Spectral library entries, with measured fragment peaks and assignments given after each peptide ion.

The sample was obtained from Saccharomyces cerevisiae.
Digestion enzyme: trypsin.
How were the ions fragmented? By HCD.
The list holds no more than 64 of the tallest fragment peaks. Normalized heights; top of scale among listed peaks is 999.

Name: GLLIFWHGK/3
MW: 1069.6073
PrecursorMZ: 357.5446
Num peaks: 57
110.072 170 imm H
111.081 29
120.081 149 imm F
129.091 50
129.103 42 y1-18
131.071 50
141.091 37
141.114 60
143.118 731 a2
147.102 43
153.092 46
156.102 44
159.093 29 imm W
165.208 28
166.124 46
170.118 93
171.114 94 b2
183.102 35
184.133 147
195.088 73
199.181 346
201.125 32
201.161 168
204.135 92 y2
216.124 69
219.056 41
227.176 34
233.166 52
250.156 80
266.999 58
268.001 75
268.999 267
275.921 27
285.011 122
286.011 140
286.182 48
287.008 728
287.164 168
303.209 37
304.191 264
305.178 53
321.219 663
322.199 319
324.146 97
339.229 999
340.213 320
341.016 188
341.194 244 y3
363.176 35
375.076 35
471.215 118 internal FWH
512.260 28
527.274 112 y4
528.271 36
600.308 35
674.343 257 y5
787.431 45 y6
Confidence: 0.99

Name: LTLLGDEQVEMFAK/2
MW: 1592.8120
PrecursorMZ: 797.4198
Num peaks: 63
101.072 527 imm Q
102.056 219 imm E
110.072 227
117.388 128
120.082 729 imm F
129.103 656 y1-18
136.076 864
136.625 118
142.123 140
143.119 134
147.101 222
147.114 396 y1
159.093 263
173.129 126
175.120 297
183.151 248
187.145 393 a2
197.129 739 b2-18
199.182 406
200.143 151
201.123 204 y2-17
211.146 203
213.086 118
215.141 876 b2
227.105 141
227.177 243
229.118 170
235.074 146
235.146 225
242.151 492
243.135 205
244.167 164
245.164 132
272.176 292
310.213 999 b3-18
365.219 185 y3
420.221 118
425.479 131
444.234 140
489.277 161
496.262 297 y4
497.273 125
569.245 147
573.301 153
607.314 142
625.300 356 y5
626.317 169
642.340 122
712.299 165
724.376 171 y6
779.460 144
895.451 298
928.439 192
964.472 170
975.559 215
981.470 210 y8
1052.526 196
1098.521 170
1110.539 162
1132.587 154
1153.533 959 y10
1266.623 471 y11
1267.598 194
Confidence: 0.99